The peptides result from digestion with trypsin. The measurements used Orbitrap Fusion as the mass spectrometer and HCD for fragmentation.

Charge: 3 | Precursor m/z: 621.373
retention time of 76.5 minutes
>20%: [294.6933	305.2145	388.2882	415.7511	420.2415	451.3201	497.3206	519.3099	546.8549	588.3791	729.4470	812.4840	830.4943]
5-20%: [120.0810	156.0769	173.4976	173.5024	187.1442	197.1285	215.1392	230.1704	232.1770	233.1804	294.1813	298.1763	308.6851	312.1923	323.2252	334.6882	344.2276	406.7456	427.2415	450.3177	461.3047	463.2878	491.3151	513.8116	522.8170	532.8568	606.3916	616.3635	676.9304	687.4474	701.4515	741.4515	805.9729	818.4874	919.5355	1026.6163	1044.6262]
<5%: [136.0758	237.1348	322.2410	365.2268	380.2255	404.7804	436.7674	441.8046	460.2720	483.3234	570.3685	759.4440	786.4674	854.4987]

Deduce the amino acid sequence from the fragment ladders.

The precursor is at m/z 621.373, its charge is 3+, and its neutral mass is 1861.097 Da.

y ions, from the C-terminus, starting at water plus a proton (19.018):
y1 451.3201: +432.3023 = K(+304.21)
y2 588.3791: +137.0590 = H
y3 687.4474: +99.0683 = V
y4 818.4874: +131.0400 = M
y5 919.5355: +101.0481 = T
Whole peptide (MH+) minus the last y ion: 942.57 = a gap (residues unknown)

In the b series, reading runs from the N-terminus and begins at a proton (1.007):
b1 420.2415: +419.2342 = D with the terminal +304.21
b2 519.3099: +99.0684 = V
b3 616.3635: +97.0536 = P
b4 729.4470: +113.0835 = L/I
b5 830.4943: +101.0473 = T
b7 1044.6262: +214.1319 = possibly L/I + T

Joining the ladders at b 830.4943 and y 919.5355: 113.08 = L/I

The matched peptide reads [TMTpro]-DVPLTLTMVHK[TMTpro] and has a calculated mass of 1861.099 Da. Telling L from I takes more than these masses.

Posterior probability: 99%
Peak labels: 187.1442 int. LT-28, 197.1285 int. VP, 215.1392 int. LT, 237.1348 int. VH, 294.1813 int. PLT-18, 294.6933 y2^2, 305.2145 whole tag, 312.1923 int. PLT, 344.2276 y3^2, 420.2415 b1, 451.3201 y1, 460.2720 y5^2, 491.3151 a2, 519.3099 b2, 570.3685 y2-18, 588.3791 y2, 616.3635 b3, 687.4474 y3, 701.4515 a4, 729.4470 b4, 812.4840 b5-18, 818.4874 y4, 830.4943 b5, 919.5355 y5, 1026.6163 b7-18, 1044.6262 b7